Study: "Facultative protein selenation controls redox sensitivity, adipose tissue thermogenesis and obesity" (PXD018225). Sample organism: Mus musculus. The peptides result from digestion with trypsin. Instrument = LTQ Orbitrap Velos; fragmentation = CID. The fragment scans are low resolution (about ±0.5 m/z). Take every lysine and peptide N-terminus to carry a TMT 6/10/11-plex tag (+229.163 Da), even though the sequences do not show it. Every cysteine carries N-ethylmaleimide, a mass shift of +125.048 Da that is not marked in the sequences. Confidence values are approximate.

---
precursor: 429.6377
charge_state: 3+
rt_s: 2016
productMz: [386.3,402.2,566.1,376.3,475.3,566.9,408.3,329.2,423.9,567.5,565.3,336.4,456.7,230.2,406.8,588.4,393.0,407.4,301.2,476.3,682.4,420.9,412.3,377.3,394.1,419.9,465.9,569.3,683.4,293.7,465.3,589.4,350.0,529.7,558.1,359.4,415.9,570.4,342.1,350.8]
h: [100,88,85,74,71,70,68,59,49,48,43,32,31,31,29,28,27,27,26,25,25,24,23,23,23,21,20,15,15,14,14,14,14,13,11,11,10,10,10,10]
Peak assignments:
mz,ion
376.3,y1 +K
475.3,y2 +V
588.4,y3 +L
386.3,b1 +R
293.7,b3++ +LS
406.8,b5++ +IL
456.7,b6++ +V
569.3,b3-NH3
423.9,precursor-H2O+++
377.3,y1 isotope
476.3,y2 isotope
589.4,y3 isotope
Likeliest peptide: RLSILVK, fairly high; alternatively SLIRLVK, very low
The evidence is split between these peptides.
Monoisotopic mass: 1285.8851 Da | Bond coverage: 5 of 6 | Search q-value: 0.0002 | Protein's organism: Mus musculus | Observed mass: 1285.891 Da